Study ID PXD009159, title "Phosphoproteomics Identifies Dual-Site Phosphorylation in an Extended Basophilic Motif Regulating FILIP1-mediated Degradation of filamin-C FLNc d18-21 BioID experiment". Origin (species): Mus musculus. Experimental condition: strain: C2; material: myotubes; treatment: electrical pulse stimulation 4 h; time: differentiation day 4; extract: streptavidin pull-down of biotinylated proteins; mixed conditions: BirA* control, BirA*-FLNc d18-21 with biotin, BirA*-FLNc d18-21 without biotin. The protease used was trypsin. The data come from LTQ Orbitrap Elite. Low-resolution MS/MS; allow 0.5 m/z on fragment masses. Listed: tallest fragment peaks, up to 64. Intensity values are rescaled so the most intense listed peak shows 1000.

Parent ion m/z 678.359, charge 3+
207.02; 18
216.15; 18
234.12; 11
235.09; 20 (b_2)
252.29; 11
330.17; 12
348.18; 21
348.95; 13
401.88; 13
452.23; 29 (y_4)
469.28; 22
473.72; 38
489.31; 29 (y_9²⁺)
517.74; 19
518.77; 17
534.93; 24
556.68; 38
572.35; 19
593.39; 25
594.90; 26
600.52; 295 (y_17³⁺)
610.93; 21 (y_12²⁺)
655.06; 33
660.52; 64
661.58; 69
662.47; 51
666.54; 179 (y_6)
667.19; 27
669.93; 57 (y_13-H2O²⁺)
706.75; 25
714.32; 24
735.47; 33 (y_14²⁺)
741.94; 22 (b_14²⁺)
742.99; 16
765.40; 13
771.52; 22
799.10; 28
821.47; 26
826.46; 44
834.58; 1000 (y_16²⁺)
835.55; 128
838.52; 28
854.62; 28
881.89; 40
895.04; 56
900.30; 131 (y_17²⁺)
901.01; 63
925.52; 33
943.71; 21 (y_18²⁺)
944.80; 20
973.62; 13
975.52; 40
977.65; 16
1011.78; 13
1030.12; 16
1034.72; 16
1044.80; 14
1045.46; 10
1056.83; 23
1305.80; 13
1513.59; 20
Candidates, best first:
- FSMPTLK[+8.0142]GEGPDVDVSLPK[+8.0142] - 99%
Mods: a heavy SILAC label on K7 and a heavy SILAC label on K19; Elemental formula: C78[13C]12H145N17[15N]4O29S; Monoisotopic mass: 2032.0522 Da; Bonds covered: 9 of 18; Protein: AHNAK nucleoprotein (Ahnak, E9Q616); Neutral mass: 2032.055 Da; Order taken from the database: P4-T5, L6-K7, G8-G10, P11-V13, S16-K19